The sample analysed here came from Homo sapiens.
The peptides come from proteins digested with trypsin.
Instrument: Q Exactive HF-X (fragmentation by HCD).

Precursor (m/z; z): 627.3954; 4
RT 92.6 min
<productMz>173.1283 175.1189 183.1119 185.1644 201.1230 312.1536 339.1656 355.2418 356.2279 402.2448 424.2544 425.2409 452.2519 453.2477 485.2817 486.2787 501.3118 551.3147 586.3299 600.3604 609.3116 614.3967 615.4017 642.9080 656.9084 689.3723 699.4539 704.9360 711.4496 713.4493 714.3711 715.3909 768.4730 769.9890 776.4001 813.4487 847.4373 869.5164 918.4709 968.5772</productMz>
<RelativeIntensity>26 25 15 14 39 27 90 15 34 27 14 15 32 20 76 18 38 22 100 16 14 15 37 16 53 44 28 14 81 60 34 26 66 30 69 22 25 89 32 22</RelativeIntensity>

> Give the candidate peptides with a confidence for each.
  RVVFLKQLASGLLLVTGPLVLNR (firm)

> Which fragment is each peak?
y8 (869.5164) | y6 (711.4496) | b4-NH3 (485.2817) | y7 (768.4730) | b13^2 (713.4493) | b12^2 (656.9084) | internal VT (201.1230) | y4 (501.3118) | b5 (615.4017) | y6^2 (356.2279) | b14^2 (769.9890) | y3 (402.2448) | internal VT-CO (173.1283) | y1 (175.1189) | y9 (968.5772) | b11^2 (600.3604) | internal VT-H2O (183.1119) | y5 (614.3967) | b3 (355.2418) | b13-NH3^2 (704.9360)

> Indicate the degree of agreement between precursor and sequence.
The m/z should be 627.3953 in theory, so the error is +0.1 ppm.

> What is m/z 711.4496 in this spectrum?
The signal at m/z 711.4496 corresponds to y6, namely the last 6 residues (PLVLNR), charge 1+.

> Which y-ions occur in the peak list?
y1, y3, y4, y5, y6, y7, y8 and y9.